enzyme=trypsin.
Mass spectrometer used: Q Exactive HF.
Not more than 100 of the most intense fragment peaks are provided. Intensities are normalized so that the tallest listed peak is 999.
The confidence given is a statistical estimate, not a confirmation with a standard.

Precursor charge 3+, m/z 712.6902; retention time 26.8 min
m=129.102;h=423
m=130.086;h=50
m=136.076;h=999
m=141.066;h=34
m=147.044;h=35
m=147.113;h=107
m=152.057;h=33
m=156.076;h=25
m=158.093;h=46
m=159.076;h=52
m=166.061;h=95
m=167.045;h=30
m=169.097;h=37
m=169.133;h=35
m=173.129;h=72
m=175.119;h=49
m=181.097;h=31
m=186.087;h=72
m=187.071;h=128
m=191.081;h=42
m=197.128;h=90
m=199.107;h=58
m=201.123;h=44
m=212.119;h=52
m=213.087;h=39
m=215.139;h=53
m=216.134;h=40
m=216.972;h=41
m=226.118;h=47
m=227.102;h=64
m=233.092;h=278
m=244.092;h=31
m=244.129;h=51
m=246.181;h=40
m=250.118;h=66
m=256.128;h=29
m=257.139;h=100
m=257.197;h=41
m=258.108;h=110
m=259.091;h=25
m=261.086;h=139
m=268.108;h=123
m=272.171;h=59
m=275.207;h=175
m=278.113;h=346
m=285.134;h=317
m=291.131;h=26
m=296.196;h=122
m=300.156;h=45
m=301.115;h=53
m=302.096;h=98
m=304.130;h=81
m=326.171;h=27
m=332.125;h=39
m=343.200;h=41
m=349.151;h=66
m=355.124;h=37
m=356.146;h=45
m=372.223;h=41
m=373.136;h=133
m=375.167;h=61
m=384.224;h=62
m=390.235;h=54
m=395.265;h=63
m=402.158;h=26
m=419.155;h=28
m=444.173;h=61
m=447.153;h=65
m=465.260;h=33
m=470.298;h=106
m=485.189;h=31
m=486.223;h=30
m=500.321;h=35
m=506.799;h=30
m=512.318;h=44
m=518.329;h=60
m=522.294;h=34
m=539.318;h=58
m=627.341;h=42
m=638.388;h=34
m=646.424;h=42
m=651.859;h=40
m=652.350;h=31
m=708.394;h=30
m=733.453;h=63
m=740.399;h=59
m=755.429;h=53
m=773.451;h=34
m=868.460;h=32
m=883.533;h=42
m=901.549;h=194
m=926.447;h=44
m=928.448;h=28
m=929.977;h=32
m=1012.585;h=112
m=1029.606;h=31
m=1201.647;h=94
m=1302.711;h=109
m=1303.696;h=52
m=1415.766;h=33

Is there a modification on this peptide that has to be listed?
Nope.

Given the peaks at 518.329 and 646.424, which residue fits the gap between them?
The two peaks differ by 128.095; this matches lysine (K), residue mass 128.095.

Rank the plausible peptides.
1. YNADADALTGDQPASKKDKK (99%)

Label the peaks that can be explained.
129.102: y1-H2O, 130.086: y1-NH3, 136.076: immonium Y, 147.113: y1, 250.118: a2, 256.128: int(PAS), 257.197: y2-H2O, 258.108: int(ADA), 261.086: b2-NH3, 275.207: y2, 278.113: b2, 300.156: int(DAL), 301.115: int(NAD), 302.096: int(DAD), 332.125: b3-NH3, 343.200: int(ALTG), 349.151: b3, 372.223: y3-H2O, 373.136: int(ADAD), 384.224: int(PASK), 390.235: y3, 447.153: b4-NH3, 500.321: y4-H2O, 506.799: y9-NH3++, 512.318: int(PASKK), 518.329: y4, 627.341: int(PASKKD), 646.424: y5, 651.859: y12++, 708.394: y13++, 733.453: y6, 883.533: y8-H2O, 901.549: y8, 929.977: y18++, 1012.585: y9-NH3, 1029.606: y9, 1201.647: y11, 1302.711: y12, 1415.766: y13

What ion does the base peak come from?
It is immonium Y at m/z 136.076: the immonium ion of tyrosine.